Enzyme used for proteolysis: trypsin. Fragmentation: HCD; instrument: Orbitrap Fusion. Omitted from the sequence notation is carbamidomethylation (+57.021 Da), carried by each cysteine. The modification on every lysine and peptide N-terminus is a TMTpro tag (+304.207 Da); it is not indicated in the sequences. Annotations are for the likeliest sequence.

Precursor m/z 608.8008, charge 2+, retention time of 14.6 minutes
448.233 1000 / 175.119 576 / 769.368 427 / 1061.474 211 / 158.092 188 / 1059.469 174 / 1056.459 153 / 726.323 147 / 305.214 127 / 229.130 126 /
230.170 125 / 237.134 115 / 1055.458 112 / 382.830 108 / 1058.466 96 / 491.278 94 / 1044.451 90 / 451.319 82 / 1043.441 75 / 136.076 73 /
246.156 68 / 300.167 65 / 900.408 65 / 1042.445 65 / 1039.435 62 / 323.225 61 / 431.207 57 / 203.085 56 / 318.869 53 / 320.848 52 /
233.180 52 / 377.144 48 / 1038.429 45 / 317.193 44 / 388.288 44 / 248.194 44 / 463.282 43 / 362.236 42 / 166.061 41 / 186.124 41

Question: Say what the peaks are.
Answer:
  175.119 y1
  246.156 y2
  317.193 y3
  448.233 y4
  726.323 y6
  362.236 b1
  491.278 b2
  769.368 b4
  900.408 b5
  158.092 y1-NH3
  229.130 y2-NH3
  300.167 y3-NH3
  431.207 y4-NH3
  463.282 a2
  203.085 internal MA
  136.076 Y immonium
  305.214 tag ion

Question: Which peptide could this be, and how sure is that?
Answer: GEYDMAAR
Certainty: 99%

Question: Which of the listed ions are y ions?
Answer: y1, y2, y3, y4 and y6.

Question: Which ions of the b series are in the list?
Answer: b1, b2, b4 and b5.

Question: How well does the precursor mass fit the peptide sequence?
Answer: Computed m/z 608.8012, giving -0.7 ppm error.